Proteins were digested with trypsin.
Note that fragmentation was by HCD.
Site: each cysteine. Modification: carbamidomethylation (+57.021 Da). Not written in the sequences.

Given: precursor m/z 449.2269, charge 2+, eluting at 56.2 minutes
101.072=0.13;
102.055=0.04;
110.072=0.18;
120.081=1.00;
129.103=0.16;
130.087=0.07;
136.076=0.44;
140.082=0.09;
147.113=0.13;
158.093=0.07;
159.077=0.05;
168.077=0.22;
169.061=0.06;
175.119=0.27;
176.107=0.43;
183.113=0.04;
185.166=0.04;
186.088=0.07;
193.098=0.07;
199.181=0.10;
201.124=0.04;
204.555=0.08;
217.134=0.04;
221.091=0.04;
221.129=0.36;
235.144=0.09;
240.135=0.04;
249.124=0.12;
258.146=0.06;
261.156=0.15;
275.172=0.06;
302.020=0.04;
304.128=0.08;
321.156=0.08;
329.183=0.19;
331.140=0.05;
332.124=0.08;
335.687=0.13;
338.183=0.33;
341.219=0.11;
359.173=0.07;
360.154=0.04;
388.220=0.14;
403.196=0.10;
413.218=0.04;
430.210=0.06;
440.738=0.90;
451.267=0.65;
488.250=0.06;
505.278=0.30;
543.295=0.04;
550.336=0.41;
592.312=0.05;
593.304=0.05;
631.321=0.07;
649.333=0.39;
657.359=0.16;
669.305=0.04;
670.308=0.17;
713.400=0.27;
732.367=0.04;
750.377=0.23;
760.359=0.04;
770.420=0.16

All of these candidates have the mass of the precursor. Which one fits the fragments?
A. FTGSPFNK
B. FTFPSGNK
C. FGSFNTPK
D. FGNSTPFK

Pick A, FTGSPFNK.

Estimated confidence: confident
Ion assignments: [(120.081, "imm. F"), (129.103, "y1-H2O+"), (130.087, "y1-NH3+"), (147.113, "y1+"), (221.129, "a2+"), (249.124, "b2+"), (261.156, "y2+"), (359.173, "int(PFN)"), (488.250, "y4-NH3+"), (505.278, "y4+"), (592.312, "y5+"), (631.321, "y6-H2O+"), (649.333, "y6+"), (732.367, "y7-H2O+"), (750.377, "y7+")]